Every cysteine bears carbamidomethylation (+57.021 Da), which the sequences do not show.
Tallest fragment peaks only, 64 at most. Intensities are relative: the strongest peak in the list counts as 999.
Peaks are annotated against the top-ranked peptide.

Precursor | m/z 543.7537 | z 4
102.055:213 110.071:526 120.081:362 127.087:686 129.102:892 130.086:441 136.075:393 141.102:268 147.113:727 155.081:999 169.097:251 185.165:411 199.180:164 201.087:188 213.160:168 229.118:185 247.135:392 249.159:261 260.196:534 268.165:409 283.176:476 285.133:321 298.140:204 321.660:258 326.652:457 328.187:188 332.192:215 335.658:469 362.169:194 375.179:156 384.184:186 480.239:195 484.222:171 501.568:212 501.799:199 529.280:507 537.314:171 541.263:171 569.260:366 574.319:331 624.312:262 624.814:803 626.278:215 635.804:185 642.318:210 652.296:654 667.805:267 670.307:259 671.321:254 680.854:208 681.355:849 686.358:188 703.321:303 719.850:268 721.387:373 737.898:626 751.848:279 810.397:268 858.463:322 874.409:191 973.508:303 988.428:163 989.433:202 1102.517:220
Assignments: 102.055 (immonium E); 110.071 (immonium H); 120.081 (immonium F); 129.102 (y1-H2O); 130.086 (y1-NH3); 147.113 (y1); 285.133 (b5^2); 298.140 (internal-PAE); 326.652 (b6-H2O^2); 332.192 (y3); 335.658 (b6^2); 375.179 (b7-H2O^2); 384.184 (b7^2); 484.222 (b9^2); 501.568 (y13^3); 541.263 (a5); 569.260 (b5); 574.319 (y5); 635.804 (y11-CH4SO^2); 667.805 (y11^2); 670.307 (b6); 671.321 (y12-CH4SO^2); 703.321 (y12^2); 719.850 (y13-CH4SO^2); 721.387 (y6); 751.848 (y13^2)
Possible identities:
1. SHRGMTPAEAEM(ox)HFLENAK (0.99)
PTMs: oxidation on M12
Theoretical neutral mass: 2170.9888 Da
Explained intensity: 40%
Bonds covered: 9 of 18
Source protein: Band 4.1-like protein 3 (EPB41L3, Q9Y2J2)
Location: 273-291
Taxon: Homo sapiens
Order not shown by the fragments: S1-M5, A10-H13, L15-E16, N17-A18

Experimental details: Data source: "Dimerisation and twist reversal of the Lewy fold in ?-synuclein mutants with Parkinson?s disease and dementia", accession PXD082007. Derived from Homo sapiens. Sarkosyl-insoluble pellets dissolved in hexafluoroisopropanol, dried, reduced/alkylated in urea, digested with Lys-C then trypsin, desalted on C18/Poros R3 stage tips; label-free LC-MS/MS on Q Exactive Plus Orbitrap. Experimental condition: material: brain; extract: sarkosyl-insoluble fraction; method: label-free LC-MS/MS, Q Exactive Plus. For digestion, trypsin was used. MS2 fragmentation method: HCD.